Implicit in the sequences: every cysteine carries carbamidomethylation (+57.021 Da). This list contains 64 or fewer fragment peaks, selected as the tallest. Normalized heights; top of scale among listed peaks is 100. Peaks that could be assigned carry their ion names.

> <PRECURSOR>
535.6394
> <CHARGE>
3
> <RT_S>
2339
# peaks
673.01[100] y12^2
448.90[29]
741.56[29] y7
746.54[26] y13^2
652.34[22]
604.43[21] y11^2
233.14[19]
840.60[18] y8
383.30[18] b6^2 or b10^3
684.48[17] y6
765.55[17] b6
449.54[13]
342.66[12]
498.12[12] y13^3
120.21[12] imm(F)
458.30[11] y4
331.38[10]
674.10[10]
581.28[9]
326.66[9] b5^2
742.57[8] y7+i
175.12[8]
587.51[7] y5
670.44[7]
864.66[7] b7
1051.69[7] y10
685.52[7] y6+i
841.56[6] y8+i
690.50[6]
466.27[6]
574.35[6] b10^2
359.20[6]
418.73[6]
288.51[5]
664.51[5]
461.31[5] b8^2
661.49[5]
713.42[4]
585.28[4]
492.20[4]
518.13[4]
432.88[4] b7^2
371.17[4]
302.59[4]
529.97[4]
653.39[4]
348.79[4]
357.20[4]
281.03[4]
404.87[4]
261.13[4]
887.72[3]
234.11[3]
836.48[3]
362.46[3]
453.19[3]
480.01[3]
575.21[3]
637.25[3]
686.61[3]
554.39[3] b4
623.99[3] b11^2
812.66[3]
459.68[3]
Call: LFHRPNVGPEVAIR (prob. 0.99)
Calculated monoisotopic mass: 1603.8947 Da; Precursor error: +1.0 ppm; Backbone bonds with an ion: 11 of 13

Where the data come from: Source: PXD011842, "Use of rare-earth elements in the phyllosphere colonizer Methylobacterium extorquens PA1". The analysed material came from Methylorubrum extorquens PA1. Recorded for this sample: strain: PA1; material: bacterial cells. The proteins were cleaved with trypsin. Measured on Orbitrap Fusion (HCD). Fragment tolerance: 0.5 m/z.